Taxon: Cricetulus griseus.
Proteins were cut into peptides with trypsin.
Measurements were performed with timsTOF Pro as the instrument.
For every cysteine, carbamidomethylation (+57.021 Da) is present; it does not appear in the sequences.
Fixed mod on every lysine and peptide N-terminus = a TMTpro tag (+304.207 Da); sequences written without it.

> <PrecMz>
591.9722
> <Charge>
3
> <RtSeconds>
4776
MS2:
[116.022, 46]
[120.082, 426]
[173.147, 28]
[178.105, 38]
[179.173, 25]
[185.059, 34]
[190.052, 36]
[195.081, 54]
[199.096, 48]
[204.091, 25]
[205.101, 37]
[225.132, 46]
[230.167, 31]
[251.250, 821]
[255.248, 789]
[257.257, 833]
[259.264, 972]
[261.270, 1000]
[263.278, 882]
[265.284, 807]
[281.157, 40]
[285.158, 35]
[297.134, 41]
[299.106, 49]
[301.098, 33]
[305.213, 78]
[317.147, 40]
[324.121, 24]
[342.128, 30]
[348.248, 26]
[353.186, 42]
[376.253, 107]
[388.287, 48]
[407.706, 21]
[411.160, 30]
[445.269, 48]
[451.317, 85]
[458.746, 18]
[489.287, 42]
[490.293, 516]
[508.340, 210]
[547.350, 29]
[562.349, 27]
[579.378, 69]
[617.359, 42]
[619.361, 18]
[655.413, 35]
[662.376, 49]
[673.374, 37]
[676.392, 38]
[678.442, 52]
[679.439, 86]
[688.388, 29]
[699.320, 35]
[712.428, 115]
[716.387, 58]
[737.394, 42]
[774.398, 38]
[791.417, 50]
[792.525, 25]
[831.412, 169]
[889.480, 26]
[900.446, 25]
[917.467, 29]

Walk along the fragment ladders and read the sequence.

Precursor (3+) at m/z 591.9722: neutral mass 1772.895 Da.

The y series goes from the C-terminus, and its starting value is water plus a proton (19.018):
y1 451.317: +432.299 = K(+304.21)
y2 508.340: +57.023 = G
y3 655.413: +147.073 = F
y4 712.428: +57.015 = G
Gap from the last y ion to MH+: 1061.47 = an unread stretch

b ladder as read from the N-terminus, with a proton (1.007) as the base:
b1 376.253: +375.246 = A with the terminal +304.21
b2 490.293: +114.040 = N
b4 716.387: +226.094 = a gap (could be E + P, in either order)
b5 831.412: +115.025 = D

The complement of y 712.428 lies 231.07 from b 831.412: a gap (could be A + C(+57.02), in either order)

Partial sequence: AN<gap 226.094>D<gap 231.07>GFGK.

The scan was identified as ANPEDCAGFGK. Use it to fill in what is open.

The gap of 226.094 is PE, calculated 226.095.
The gap of 231.07 is C(cam)A, calculated 231.068.
Calculated mass 1772.901 Da; observed 1772.895 Da.

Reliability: secure
Annotated peaks: b2 = 490.293; imm. F = 120.082; y2 = 508.340; b5 = 831.412; y4 = 712.428; b1 = 376.253; y1 = 451.317; cleaved tag = 305.213; b4 = 716.387; y3 = 655.413; a4 = 688.388